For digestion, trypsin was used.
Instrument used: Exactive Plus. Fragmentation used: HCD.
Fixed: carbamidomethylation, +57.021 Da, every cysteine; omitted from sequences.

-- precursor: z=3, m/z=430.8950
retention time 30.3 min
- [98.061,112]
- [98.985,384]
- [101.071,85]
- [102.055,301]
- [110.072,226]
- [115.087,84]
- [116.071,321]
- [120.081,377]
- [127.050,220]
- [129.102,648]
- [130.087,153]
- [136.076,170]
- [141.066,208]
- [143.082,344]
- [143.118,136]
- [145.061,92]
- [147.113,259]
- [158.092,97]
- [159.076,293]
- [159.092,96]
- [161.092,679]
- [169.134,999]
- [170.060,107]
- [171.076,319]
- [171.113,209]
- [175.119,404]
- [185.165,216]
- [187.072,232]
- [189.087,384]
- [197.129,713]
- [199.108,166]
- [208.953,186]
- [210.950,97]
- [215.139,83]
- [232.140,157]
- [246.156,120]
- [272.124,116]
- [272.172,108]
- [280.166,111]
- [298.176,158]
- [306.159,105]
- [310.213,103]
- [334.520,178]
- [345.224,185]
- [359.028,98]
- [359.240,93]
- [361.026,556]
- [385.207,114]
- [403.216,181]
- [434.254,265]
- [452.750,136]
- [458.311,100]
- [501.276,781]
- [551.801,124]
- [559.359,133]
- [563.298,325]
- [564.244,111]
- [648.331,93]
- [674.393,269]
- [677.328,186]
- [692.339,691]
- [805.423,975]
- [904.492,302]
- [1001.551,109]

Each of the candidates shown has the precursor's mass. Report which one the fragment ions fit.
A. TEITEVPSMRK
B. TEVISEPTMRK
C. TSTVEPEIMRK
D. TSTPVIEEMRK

Option D. b and y ions matched: 2 for A, 2 for B, 6 for C and 12 for D.

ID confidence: 0.99
Fragment ions: E immonium 102.055, y1-H2O 129.102, y1-NH3 130.087, y1 147.113, a2 161.092, b2-H2O 171.076, b2 189.087, b3-H2O 272.124, int TPV-H2O 280.166, int TPV 298.176, int PVI 310.213, y8 3+ 334.520, int STPV 385.207, y6 2+ 403.216, y3 434.254, y7 2+ 452.750, y8 2+ 501.276, y9 2+ 551.801, y4 563.298, y5 692.339, y6 805.423, y7 904.492, y8 1001.551